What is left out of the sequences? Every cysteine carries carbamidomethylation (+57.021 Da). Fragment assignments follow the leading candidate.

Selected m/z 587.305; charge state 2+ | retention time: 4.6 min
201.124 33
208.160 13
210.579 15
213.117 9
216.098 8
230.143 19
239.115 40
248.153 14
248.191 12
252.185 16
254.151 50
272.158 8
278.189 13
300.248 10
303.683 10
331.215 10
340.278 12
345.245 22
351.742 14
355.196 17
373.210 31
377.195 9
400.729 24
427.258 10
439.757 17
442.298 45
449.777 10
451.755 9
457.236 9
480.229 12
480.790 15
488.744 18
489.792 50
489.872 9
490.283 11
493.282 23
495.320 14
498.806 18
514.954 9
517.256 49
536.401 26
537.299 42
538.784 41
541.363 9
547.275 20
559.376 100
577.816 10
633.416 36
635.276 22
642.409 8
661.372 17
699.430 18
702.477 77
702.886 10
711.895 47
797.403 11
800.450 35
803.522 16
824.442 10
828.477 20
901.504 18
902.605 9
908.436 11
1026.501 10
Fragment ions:
252.185 y2
559.376 y5
797.403 y7
248.153 b2
377.195 b3
541.363 y5-18
642.409 y6-98
699.430 y7-98
828.477 y8-98
908.436 y8-18
480.790 y9-98^2
230.143 b2-18
517.256 b5-98
824.442 b8-98
Suggested sequence: DK(+4.03)EGT(+79.97)PPLTK(+4.03) (confident)
Modified residues: a SILAC label on K2, phosphorylation on T5 and a SILAC label on K10; Molecular formula: C47H73[2H]8N12O20P; Calculated mass: 1172.5930 Da; Matched intensity: 23%; Backbone bonds with an ion: 4 of 9; Source protein: Histone-lysine N-methyltransferase 2A (KMT2A, Q03164); Protein's organism: Homo sapiens; Precursor neutral mass: 1172.595 Da; Residues the ladder does not order: D1-K2, G4-T5, P6-L8, T9-K10

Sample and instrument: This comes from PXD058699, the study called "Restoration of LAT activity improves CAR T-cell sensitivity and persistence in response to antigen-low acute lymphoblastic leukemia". Organism of origin: Homo sapiens. The sample: strain: Jurkat (CD22BBz CAR clone) co-incubated with NALM6; material: cells; time: 15 min co-incubation; extract: phosphopeptides (TiO2 and Fe-NTA enrichment); fraction: high pH fraction 5. Proteins were cut into peptides with trypsin. How were the spectra acquired? On Q Exactive HF-X, using HCD.